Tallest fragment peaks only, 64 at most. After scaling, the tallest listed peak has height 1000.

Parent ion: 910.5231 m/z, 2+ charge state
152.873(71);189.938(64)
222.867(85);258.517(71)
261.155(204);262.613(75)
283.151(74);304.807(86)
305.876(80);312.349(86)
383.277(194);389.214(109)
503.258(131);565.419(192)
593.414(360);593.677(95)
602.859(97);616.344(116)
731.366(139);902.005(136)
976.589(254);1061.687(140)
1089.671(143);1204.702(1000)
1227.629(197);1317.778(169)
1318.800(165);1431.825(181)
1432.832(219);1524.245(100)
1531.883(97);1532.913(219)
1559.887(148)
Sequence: ILRPIPQSALDLNQNK
Reliability: firm
Lower-ranked matches: -
Monoisotopic mass: 1819.0316 Da | Intensity explained: 77% | Bonds covered: 8 of 15 | Source protein: RagB/SusD domain protein (Fjoh_4254, A5FC07) | Residues: 534-549 | Organism: Flavobacterium johnsoniae | Neutral mass: 1819.032 Da
Explained peaks: 1204.70 -> b11, 593.41 -> b5, 976.59 -> b9, 1432.83 -> b13 M+1, 261.16 -> y2, 1227.63 -> y11, 383.28 -> b3, 565.42 -> a5, 1431.83 -> b13, 1317.78 -> b12, 1559.89 -> b14, 1089.67 -> b10, 1061.69 -> a10, 731.37 -> y6, 902.01 -> parent-NH3²⁺, 503.26 -> y4, 616.34 -> y5, 389.21 -> y3, 602.86 -> b11²⁺, 1531.88 -> a14

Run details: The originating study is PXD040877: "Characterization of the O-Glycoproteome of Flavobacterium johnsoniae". Sampled organism(s): Flavobacterium johnsoniae UW101. Conditions of this sample: strain: UW101; extract: SDS-PAGE gel bands, trypsin digest. The enzyme used for digestion was trypsin. The mass spectrometer was Orbitrap Fusion Lumos.